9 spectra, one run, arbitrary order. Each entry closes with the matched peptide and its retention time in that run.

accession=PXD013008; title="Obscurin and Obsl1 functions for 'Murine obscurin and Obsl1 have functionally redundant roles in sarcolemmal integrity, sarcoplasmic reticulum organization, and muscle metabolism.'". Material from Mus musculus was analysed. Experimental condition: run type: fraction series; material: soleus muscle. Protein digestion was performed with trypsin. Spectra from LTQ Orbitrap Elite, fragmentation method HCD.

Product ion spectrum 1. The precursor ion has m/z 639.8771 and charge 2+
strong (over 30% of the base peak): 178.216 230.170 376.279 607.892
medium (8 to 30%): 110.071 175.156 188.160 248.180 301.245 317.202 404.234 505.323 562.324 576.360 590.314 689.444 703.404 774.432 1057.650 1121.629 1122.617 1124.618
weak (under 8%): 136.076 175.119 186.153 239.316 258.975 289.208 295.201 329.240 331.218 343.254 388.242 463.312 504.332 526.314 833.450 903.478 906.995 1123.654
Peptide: [TMT6plex]-SSWLAEK[TMT6plex], secure
Peak annotations: 230.170 (tag ion) | 376.279 (y1) | 590.314 (b3) | 703.404 (b4) | 576.360 (y3) | 562.324 (a3) | 404.234 (b2) | 317.202 (b1) | 505.323 (y2) | 689.444 (y4) | 774.432 (b5) | 903.478 (b6) | 289.208 (a1)
tR = 39.1 min

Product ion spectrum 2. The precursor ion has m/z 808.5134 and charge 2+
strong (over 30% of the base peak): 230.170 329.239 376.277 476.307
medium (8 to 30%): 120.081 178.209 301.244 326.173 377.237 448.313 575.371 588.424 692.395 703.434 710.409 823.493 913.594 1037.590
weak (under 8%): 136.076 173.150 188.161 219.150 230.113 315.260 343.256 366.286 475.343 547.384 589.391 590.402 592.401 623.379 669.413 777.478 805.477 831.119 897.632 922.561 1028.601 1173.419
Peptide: [TMT6plex]-VFVQPLDLVK[TMT6plex], secure
Peak annotations: 230.170 (tag ion) | 476.307 (b2) | 329.239 (b1) | 376.277 (y1) | 703.434 (b4) | 301.244 (a1) | 575.371 (b3) | 913.594 (y6) | 588.424 (y3) | 448.313 (a2) | 120.081 (Imm-F) | 326.173 (PLD internal) | 475.343 (y2) | 547.384 (a3) | 1028.601 (b7)
tR = 76.7 min

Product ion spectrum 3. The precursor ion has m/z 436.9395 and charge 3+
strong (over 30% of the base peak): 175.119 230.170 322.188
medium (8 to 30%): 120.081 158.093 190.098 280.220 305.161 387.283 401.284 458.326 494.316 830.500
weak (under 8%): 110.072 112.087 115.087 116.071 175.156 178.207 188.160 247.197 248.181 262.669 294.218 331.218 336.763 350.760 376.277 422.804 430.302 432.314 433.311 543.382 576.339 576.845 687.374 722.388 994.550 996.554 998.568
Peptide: [TMT6plex]-K[TMT6plex]LTADFR, secure
Peak annotations: 322.188 (y2) | 230.170 (tag ion) | 175.119 (y1) | 494.316 (b5^2) | 120.081 (Imm-F) | 305.161 (y2-17) | 401.284 (b3^2) | 158.093 (y1-17) | 294.218 (b1^2) | 350.760 (b2^2) | 722.388 (y6) | 112.087 (Imm-R-17)
tR = 33.3 min

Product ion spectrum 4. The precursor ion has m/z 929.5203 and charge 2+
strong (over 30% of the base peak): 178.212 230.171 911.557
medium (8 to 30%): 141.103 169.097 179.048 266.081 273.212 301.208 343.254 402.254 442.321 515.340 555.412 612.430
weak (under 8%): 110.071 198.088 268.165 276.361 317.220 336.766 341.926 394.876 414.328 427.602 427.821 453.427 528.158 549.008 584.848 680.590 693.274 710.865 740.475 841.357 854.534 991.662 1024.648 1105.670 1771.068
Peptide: [TMT6plex]-LVIGQNGILSTPAVSC[Carbamidomethyl], secure
Peak annotations: 230.171 (tag ion) | 911.557 (b7) | 442.321 (b2) | 343.254 (b1) | 555.412 (b3) | 179.048 (y1) | 266.081 (y2) | 612.430 (b4) | 740.475 (b5) | 268.165 (PAV internal) | 1024.648 (b8) | 414.328 (a2) | 854.534 (b6)
tR = 67.8 min

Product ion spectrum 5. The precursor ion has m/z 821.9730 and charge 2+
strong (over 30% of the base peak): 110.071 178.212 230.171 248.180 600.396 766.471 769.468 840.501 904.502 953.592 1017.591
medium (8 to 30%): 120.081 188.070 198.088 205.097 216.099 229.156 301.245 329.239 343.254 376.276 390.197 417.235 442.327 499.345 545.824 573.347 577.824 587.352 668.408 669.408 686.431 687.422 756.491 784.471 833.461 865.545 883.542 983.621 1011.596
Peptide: [TMT6plex]-VLGTPSVQLVQSW, secure
Peak annotations: 230.171 (tag ion) | 600.396 (b4) | 766.471 (b6-18) | 329.239 (b1) | 784.471 (b6) | 499.345 (b3) | 301.245 (a1) | 883.542 (b7) | 1011.596 (b8) | 442.327 (b2) | 205.097 (y1) | 865.545 (b7-18)
tR = 75.9 min

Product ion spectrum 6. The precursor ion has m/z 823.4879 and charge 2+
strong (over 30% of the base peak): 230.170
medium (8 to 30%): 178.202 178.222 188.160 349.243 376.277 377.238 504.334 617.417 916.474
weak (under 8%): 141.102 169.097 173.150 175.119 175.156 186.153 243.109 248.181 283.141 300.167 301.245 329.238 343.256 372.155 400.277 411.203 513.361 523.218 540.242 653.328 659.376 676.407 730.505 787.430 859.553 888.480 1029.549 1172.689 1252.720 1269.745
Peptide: [TMT6plex]-FPANQEILQK[TMT6plex], secure
Peak annotations: 230.170 (tag ion) | 377.238 (b1) | 349.243 (a1) | 376.277 (y1) | 504.334 (y2) | 916.474 (b6) | 617.417 (y3) | 540.242 (PANQE internal) | 1269.745 (y9) | 283.141 (PAN internal) | 730.505 (y4) | 787.430 (b5) | 372.155 (NQE internal) | 659.376 (b4) | 859.553 (y5) | 1029.549 (b7) | 653.328 (PANQEI internal) | 1172.689 (y8) | 888.480 (a6) | 1252.720 (y9-17)
tR = 47.5 min

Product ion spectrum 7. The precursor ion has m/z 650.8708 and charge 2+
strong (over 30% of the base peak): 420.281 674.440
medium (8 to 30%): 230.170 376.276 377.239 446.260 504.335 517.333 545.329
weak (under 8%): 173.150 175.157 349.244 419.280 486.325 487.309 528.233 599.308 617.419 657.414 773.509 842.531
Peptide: [TMT6plex]-FC[Trioxidation]VGLQK[TMT6plex], probable
Peak annotations: 674.440 (y4) | 230.170 (tag ion) | 377.239 (b1) | 376.276 (y1) | 504.335 (y2) | 773.509 (y5) | 349.244 (a1) | 617.419 (y3) | 528.233 (b2) | 487.309 (y2-17) | 657.414 (y4-17) | 486.325 (y2-18) | 599.308 (a3)
tR = 51.5 min

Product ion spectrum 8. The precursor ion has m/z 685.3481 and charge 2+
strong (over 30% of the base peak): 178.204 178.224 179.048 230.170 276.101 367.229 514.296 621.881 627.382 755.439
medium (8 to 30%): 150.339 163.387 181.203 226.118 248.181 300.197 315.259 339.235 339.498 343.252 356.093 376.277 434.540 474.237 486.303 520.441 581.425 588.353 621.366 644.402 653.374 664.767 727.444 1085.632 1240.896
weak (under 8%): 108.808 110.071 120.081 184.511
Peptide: [TMT6plex]-HFIQPQNPC[Carbamidomethyl], secure
Peak annotations: 230.170 (tag ion) | 276.101 (y2) | 514.296 (b2) | 367.229 (b1) | 755.439 (b4) | 627.382 (b3) | 179.048 (y1) | 226.118 (QP internal) | 486.303 (a2) | 727.444 (a4) | 339.235 (a1) | 110.071 (Imm-H) | 120.081 (Imm-F)
tR = 28.0 min

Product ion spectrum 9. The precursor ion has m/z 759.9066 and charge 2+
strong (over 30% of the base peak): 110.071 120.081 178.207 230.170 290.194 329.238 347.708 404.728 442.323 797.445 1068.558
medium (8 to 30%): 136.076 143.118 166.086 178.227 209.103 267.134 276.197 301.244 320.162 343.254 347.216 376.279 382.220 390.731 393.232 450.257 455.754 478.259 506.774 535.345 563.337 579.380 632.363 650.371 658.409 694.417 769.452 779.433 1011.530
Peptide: [TMT6plex]-YGISFVDGLATF, secure
Peak annotations: 230.170 (tag ion) | 120.081 (Imm-F) | 797.445 (b5) | 1068.558 (b8) | 563.337 (b3) | 650.371 (b4) | 450.257 (b2) | 1011.530 (b7) | 632.363 (b4-18) | 393.232 (b1) | 166.086 (y1) | 267.134 (y2) | 779.433 (b5-18) | 136.076 (Imm-Y) | 535.345 (a3) | 320.162 (y3-18)
tR = 81.6 min